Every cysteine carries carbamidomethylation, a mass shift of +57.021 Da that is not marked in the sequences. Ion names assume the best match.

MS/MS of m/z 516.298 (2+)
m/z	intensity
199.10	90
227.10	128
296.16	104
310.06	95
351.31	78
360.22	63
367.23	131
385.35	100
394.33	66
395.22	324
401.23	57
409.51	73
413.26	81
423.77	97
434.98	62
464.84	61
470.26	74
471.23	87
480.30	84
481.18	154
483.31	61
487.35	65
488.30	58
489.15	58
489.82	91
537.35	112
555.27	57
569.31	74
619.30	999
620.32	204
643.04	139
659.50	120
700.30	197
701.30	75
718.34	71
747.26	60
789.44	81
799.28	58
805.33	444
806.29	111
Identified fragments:
619.30	y5
310.06	y5(2+)
718.34	y6
805.33	y7
227.10	b2
413.26	b4
700.30	y6-H2O
296.16	b3-H2O
395.22	b4-H2O
199.10	a2
569.31	a6
620.32	y5+i
806.29	y7+i
ID: LLSVPSYPR
Probability: 0.85
Alternatives: ILSVPSYPR 0.15
The sequence fits with Ile and with Leu.
Mods: none; Molecular formula: C48H78N12O13; Observed mass: 1030.581 Da

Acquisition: The sample was taken from Trypanosoma cruzi Dm28c. The sample: strain: Dm28c; genotype: wild type. The proteins underwent trypsin digestion. Measurements were performed with LTQ Orbitrap XL ETD as the instrument. Low-resolution MS/MS; allow 0.5 m/z on fragment masses.